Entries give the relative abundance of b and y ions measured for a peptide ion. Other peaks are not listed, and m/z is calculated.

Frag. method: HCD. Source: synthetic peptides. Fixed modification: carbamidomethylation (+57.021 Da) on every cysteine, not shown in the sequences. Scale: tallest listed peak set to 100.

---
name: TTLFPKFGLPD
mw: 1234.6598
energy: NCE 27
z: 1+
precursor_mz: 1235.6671
data:
- [203.103, 2, "b2"]
- [231.098, 4, "y2"]
- [316.187, 10, "b3"]
- [463.255, 8, "b4"]
- [548.271, 2, "y5"]
- [676.366, 3, "y6"]
- [688.403, 7, "b6"]
- [773.419, 78, "y7"]
- [835.471, 35, "b7"]
- [892.493, 21, "b8"]
- [920.488, 12, "y8"]
- [1005.577, 100, "b9"]
- [1033.572, 3, "y9"]
- [1102.630, 3, "b10"]

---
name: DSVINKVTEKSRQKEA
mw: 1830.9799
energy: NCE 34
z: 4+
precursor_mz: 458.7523
data:
- [203.066, 65, "b2"]
- [219.098, 3, "y2"]
- [240.133, 9, "y6^3"]
- [302.135, 8, "b3"]
- [329.182, 2, "b6^2"]
- [347.193, 6, "y3"]
- [359.528, 5, "y9^3"]
- [359.696, 3, "y6^2"]
- [392.551, 1, "y10^3"]
- [423.743, 26, "y7^2"]
- [429.240, 5, "b8^2"]
- [435.249, 15, "y11^3"]
- [473.263, 74, "y12^3"]
- [488.265, 17, "y8^2"]
- [510.958, 100, "y13^3"]
- [529.262, 2, "b5"]
- [538.788, 85, "y9^2"]
- [543.981, 51, "y14^3"]
- [572.992, 15, "y15^3"]
- [588.323, 69, "y10^2"]
- [631.352, 5, "y5"]
- [652.370, 57, "y11^2"]
- [709.392, 76, "y12^2"]
- [718.384, 17, "y6"]
- [765.934, 21, "y13^2"]
- [846.479, 10, "y7"]
- [975.522, 5, "y8"]
- [1076.569, 13, "y9"]
- [1175.638, 5, "y10"]

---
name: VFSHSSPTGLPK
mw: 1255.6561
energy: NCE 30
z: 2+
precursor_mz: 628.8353
data:
- [147.113, 10, "y1"]
- [244.166, 100, "y2"]
- [247.144, 13, "b2"]
- [357.250, 5, "y3"]
- [414.271, 2, "y4"]
- [462.251, 41, "y9^2"]
- [471.235, 6, "b4"]
- [505.767, 65, "y10^2"]
- [558.267, 7, "b5"]
- [579.301, 28, "y11^2"]
- [612.372, 11, "y6"]
- [645.299, 12, "b6"]
- [699.404, 19, "y7"]
- [742.352, 13, "b7"]
- [786.436, 44, "y8"]
- [843.400, 31, "b8"]
- [900.421, 18, "b9"]
- [923.495, 14, "y9"]
- [1010.527, 23, "y10"]
- [1013.505, 38, "b10"]

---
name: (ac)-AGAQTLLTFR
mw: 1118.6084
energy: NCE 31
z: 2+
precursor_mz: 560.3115
data:
- [171.076, 87, "b2"]
- [175.119, 15, "y1"]
- [242.114, 69, "b3"]
- [322.187, 24, "y2"]
- [370.172, 8, "b4"]
- [423.235, 64, "y3"]
- [439.758, 4, "y7^2"]
- [471.220, 22, "b5"]
- [536.319, 88, "y4"]
- [584.304, 4, "b6"]
- [649.403, 53, "y5"]
- [697.388, 1, "b7"]
- [750.451, 100, "y6"]
- [878.509, 65, "y7"]
- [949.547, 3, "y8"]
- [1006.568, 6, "y9"]

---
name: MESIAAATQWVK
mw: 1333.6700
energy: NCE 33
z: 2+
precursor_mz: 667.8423
data:
- [147.113, 16, "y1"]
- [246.181, 8, "y2"]
- [261.090, 91, "b2"]
- [348.122, 63, "b3"]
- [432.261, 29, "y3"]
- [461.206, 2, "b4"]
- [532.244, 2, "b5"]
- [560.319, 10, "y4"]
- [603.281, 1, "b6"]
- [661.367, 25, "y5"]
- [732.404, 38, "y6"]
- [803.441, 61, "y7"]
- [874.478, 100, "y8"]
- [987.562, 16, "y9"]
- [1074.594, 45, "y10"]
- [1203.637, 5, "y11"]

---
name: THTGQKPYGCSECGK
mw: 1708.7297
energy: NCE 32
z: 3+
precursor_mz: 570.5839
data:
- [147.113, 6, "y1"]
- [204.134, 10, "y2"]
- [239.114, 100, "b2"]
- [340.162, 12, "b3"]
- [364.165, 15, "y3"]
- [375.698, 5, "b7^2"]
- [493.208, 5, "y4"]
- [525.242, 5, "b5"]
- [529.208, 35, "y9^2"]
- [565.756, 3, "b10^2"]
- [580.240, 10, "y5"]
- [593.255, 15, "y10^2"]
- [653.337, 5, "b6"]
- [673.793, 3, "b12^2"]
- [685.795, 26, "y12^2"]
- [736.319, 98, "y13^2"]
- [740.270, 8, "y6"]
- [797.292, 36, "y7"]
- [960.355, 20, "y8"]
- [1057.408, 80, "y9"]
- [1185.503, 6, "y10"]

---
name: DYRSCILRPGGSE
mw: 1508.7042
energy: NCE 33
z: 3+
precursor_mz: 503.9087
data:
- [148.060, 100, "y1"]
- [235.092, 24, "y2"]
- [279.098, 2, "b2"]
- [341.634, 10, "b5^2"]
- [435.199, 9, "b3"]
- [446.188, 26, "y5"]
- [522.231, 8, "b4"]
- [532.769, 50, "b8^2"]
- [581.295, 11, "b9^2"]
- [602.289, 36, "y6"]
- [609.806, 12, "b10^2"]
- [616.314, 26, "y11^2"]
- [638.317, 83, "b11^2"]
- [681.833, 74, "b12^2"]
- [682.261, 31, "b5"]
- [697.846, 4, "y12^2"]
- [715.373, 65, "y7"]
- [795.345, 19, "b6"]
- [828.457, 8, "y8"]
- [908.429, 5, "b7"]

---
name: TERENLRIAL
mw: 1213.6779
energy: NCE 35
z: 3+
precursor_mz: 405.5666
data:
- [132.102, 30, "y1"]
- [203.139, 10, "y2"]
- [231.098, 4, "b2"]
- [387.199, 8, "b3"]
- [450.238, 100, "b7^2"]
- [472.324, 20, "y4"]
- [492.801, 36, "y8^2"]
- [506.780, 20, "b8^2"]
- [516.241, 6, "b4"]
- [542.299, 7, "b9^2"]
- [557.322, 46, "y9^2"]
- [585.408, 10, "y5"]
- [630.284, 13, "b5"]
- [699.451, 5, "y6"]
- [743.368, 8, "b6"]
- [828.494, 6, "y7"]

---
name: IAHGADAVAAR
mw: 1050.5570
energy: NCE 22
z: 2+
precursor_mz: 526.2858
data:
- [175.119, 1, "y1"]
- [185.128, 1, "b2"]
- [317.193, 1, "y3"]
- [322.187, 17, "b3"]
- [379.209, 3, "b4"]
- [416.262, 1, "y4"]
- [434.225, 100, "y9^2"]
- [450.246, 3, "b5"]
- [469.744, 17, "y10^2"]
- [487.299, 4, "y5"]
- [565.273, 3, "b6"]
- [602.326, 4, "y6"]
- [673.363, 4, "y7"]
- [730.384, 23, "y8"]
- [735.378, 1, "b8"]
- [867.443, 2, "y9"]

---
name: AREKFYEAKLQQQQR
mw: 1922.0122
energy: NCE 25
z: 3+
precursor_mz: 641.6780
data:
- [431.236, 12, "y3"]
- [464.770, 25, "y7^2"]
- [498.251, 25, "b8^2"]
- [500.288, 75, "y8^2"]
- [559.295, 25, "y4"]
- [562.298, 100, "b9^2"]
- [618.840, 100, "b10^2"]
- [682.870, 25, "b11^2"]
- [687.353, 62, "y5"]
- [746.899, 12, "b12^2"]
- [800.437, 62, "y6"]
- [924.457, 38, "b7"]
- [995.495, 25, "b8"]